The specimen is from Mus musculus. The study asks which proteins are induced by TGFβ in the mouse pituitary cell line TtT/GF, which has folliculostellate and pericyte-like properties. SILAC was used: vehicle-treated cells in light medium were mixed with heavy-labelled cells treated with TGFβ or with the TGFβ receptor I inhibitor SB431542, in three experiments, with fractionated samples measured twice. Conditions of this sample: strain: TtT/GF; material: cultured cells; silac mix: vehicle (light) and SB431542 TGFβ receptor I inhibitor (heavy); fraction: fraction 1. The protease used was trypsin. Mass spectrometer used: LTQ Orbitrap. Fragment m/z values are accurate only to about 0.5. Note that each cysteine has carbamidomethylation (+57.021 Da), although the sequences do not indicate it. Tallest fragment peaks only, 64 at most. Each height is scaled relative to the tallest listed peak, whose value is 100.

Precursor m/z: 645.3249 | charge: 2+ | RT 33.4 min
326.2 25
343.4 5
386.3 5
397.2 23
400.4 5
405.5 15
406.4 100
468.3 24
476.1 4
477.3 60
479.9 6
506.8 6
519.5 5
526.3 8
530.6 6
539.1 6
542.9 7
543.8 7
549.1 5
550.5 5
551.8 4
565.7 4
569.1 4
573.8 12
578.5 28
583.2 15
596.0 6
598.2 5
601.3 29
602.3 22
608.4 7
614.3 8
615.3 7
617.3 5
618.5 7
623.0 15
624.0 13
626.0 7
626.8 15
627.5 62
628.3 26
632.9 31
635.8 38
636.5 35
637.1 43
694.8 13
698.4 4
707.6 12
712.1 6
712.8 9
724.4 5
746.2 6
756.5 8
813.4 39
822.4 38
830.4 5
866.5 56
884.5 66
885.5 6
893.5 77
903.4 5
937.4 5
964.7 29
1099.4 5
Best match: DPLAADETAPQR[+6.0201]
Estimated confidence: 99%
Modifications: a heavy SILAC label on R12; Chemical formula: C47[13C]6H86N16O21; Calculated monoisotopic mass: 1288.6355 Da; Error: -0.2 ppm; Intensity explained: 54%; Bonds covered: 7 of 11; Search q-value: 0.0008; From protein: Protein LTV1 homolog (Ltv1, Q6NSQ7); Location: 27-38
Assigned peaks: 406.4: y3 | 477.3: y4 | 578.5: y5 | 707.6: y6 | 822.4: y7 | 893.5: y8 | 964.7: y9 | 326.2: b3 | 397.2: b4 | 468.3: b5 | 583.2: b6 | 813.4: b8 | 884.5: b9 | 866.5: b9-H2O | 635.8: parent-H2O^2+ | 885.5: b9 M+1